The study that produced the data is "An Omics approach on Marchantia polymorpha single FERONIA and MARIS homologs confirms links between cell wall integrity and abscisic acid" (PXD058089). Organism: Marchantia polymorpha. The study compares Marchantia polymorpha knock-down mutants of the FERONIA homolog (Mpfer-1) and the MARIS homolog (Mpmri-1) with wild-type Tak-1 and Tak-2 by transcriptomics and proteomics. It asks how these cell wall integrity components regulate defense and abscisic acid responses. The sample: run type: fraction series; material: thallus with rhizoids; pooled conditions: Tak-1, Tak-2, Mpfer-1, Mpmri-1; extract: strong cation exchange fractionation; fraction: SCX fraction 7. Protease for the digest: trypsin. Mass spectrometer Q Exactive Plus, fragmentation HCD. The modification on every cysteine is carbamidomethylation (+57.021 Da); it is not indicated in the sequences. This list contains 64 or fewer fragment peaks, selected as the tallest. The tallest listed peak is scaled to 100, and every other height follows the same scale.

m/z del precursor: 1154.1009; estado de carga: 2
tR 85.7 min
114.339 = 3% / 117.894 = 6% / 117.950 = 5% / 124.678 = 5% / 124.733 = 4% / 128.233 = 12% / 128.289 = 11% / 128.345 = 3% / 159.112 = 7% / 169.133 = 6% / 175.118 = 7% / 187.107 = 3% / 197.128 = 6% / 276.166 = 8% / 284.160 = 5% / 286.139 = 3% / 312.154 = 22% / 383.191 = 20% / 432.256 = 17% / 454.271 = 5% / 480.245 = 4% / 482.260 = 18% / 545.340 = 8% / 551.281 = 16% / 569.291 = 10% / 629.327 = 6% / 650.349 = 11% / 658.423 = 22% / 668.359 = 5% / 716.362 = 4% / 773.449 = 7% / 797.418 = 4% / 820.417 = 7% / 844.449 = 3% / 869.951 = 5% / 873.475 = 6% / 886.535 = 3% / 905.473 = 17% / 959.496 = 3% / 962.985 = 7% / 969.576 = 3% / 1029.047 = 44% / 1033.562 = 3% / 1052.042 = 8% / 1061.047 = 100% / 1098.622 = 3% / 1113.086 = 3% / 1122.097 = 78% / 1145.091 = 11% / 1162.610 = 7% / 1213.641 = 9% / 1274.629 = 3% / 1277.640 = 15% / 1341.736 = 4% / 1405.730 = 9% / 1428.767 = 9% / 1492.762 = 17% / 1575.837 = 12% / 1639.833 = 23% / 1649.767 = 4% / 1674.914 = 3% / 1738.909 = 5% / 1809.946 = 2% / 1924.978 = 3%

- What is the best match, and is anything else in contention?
  SVPVDAVFSKDEM(+15.99)IDIIGVTR
Match probability: 0.99

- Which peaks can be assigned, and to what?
  y1 +R 175.118
y2 +T 276.166
y4 +GV 432.256
y5 +I 545.340
y6 +I 658.423
y7 +D 773.449
y8 +I 886.535
y9 +M(+15.99) 1033.562
y10 +E 1162.610
y11 +D 1277.640
y12 +K 1405.730
y13 +S 1492.762
y14 +F 1639.833
y14^2 820.417
y15 +V 1738.909
y15^2 869.951
y16 +A 1809.946
y16^2 905.473
y17 +D 1924.978
y17^2 962.985
y19^2 +PV 1061.047
b2 +SV 187.107
b3 +P 284.160
b6 +VDA 569.291
b7 +V 668.359
b12 1274.629
b15 +M(+15.99)ID 1649.767
y9-CH4SO 969.576
y11-CH4SO 1213.641
y12-CH4SO 1341.736
y13-CH4SO 1428.767
y14-CH4SO 1575.837
y16-CH4SO^2 873.475
y19-CH4SO^2 1029.047
y19-H2O^2 1052.042
b5-H2O 480.245
b6-H2O 551.281
b7-H2O 650.349
b8-H2O 797.418
a2 159.112
prec-CH4SO^2 1122.097
prec-H2O^2 1145.091
internal VP-CO 169.133
internal VP 197.128
internal VDA 286.139
internal PVD 312.154
internal PVDA 383.191
internal PVDAV 482.260
internal PVDAVF 629.327

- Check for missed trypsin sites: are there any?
  Total missed: 1 (after K10).

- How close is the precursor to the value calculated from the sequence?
  The deviation from the calculated m/z of 1154.0987 is +1.9 ppm.

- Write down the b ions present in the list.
  b2, b3, b6, b7, b12 and b15.

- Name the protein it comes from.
  Ribosomal protein L3 (AXG93_461s1200, A0A176VDP4), residues 205 to 225.